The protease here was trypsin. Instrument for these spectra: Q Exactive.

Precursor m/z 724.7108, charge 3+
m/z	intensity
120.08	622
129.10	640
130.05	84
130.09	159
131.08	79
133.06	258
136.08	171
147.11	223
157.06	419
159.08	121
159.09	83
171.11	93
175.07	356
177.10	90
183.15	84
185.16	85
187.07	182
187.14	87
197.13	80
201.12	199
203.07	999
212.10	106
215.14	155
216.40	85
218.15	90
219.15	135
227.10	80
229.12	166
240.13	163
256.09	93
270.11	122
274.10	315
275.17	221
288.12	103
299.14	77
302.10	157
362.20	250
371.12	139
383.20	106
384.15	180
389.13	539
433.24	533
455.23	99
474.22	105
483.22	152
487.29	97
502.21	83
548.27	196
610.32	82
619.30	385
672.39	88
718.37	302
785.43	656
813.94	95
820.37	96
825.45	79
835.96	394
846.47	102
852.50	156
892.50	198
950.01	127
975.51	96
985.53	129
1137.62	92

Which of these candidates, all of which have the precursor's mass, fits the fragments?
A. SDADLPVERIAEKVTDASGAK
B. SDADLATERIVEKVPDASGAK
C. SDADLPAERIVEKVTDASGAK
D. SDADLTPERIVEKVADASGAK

Best fit: D

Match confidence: very high
Explained peaks: 129.10: y1-H2O, 130.09: y1-NH3, 131.08: internal AS-CO, 147.11: y1, 159.08: internal AS, 171.11: internal VA, 175.07: a2, 187.07: internal DA, 187.14: internal LT-CO, 197.13: internal LT-H2O, 201.12: y2-NH3, 203.07: b2, 215.14: internal LT, 218.15: y2, 227.10: internal PE, 229.12: internal DL, 256.09: b3-H2O, 274.10: b3, 275.17: y3, 302.10: internal DAD, 362.20: y4, 371.12: b4-H2O, 389.13: b4, 433.24: y5, 474.22: a5, 502.21: b5, 548.27: y6, 619.30: y7, 672.39: y13²⁺, 718.37: y8, 785.43: y15²⁺, 835.96: y16²⁺, 846.47: y9, 892.50: y17²⁺, 950.01: y18²⁺, 975.51: y10, 985.53: y19²⁺